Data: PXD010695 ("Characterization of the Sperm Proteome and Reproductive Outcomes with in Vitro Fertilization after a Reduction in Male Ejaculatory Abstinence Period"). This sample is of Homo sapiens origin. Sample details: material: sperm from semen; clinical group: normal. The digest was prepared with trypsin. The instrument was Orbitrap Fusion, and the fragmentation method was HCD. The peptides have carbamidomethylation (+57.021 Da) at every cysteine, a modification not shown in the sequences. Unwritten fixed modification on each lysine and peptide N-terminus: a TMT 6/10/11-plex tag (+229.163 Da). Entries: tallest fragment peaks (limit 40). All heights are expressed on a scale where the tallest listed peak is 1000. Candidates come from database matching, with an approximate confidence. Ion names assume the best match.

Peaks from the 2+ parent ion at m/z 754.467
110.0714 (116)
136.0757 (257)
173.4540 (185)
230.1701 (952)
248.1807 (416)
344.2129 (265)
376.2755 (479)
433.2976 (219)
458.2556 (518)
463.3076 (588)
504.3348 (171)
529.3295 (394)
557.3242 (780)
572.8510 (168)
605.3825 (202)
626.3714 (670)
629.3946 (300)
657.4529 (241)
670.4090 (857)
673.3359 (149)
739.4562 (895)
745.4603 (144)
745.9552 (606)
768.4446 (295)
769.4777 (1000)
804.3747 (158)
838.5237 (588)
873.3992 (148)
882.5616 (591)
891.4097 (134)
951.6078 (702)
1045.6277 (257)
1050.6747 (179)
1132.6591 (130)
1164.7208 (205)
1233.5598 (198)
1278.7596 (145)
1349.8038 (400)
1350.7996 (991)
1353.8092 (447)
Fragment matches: 769.4777 -> b5, 230.1701 -> tag ion, 739.4562 -> y4, 670.4090 -> b4, 557.3242 -> b3, 951.6078 -> y6, 626.3714 -> y3, 745.9552 -> precursor-NH3++, 882.5616 -> b6, 463.3076 -> y2, 838.5237 -> y5, 458.2556 -> b2, 376.2755 -> y1, 529.3295 -> a3, 344.2129 -> b1, 1045.6277 -> b7, 136.0757 -> imm(Y), 1164.7208 -> y8, 1050.6747 -> y7, 745.4603 -> precursor-H2O++, 1132.6591 -> b8
Rank 1: NNVLVLYSK
ID confidence: 0.99
Other possibilities: none
PTMs: only the fixed ones; Molecular formula: C64[13C]8H120N14[15N]2O18; From protein: Protein disulfide-isomerase A5 (PDIA5, Q14554); Protein's organism: Homo sapiens; Observed mass: 1506.919 Da; Order taken from the database: none
Further peaks fit a co-eluting peptide: GEADAMSLDGGYVYTAGK (3+, m/z 755.05): 433.2976 -> y2, 504.3348 -> y3, 605.3825 -> y4, 673.3359 -> b5, 768.4446 -> y5, 804.3747 -> b6, 891.4097 -> b7, 1233.5598 -> b11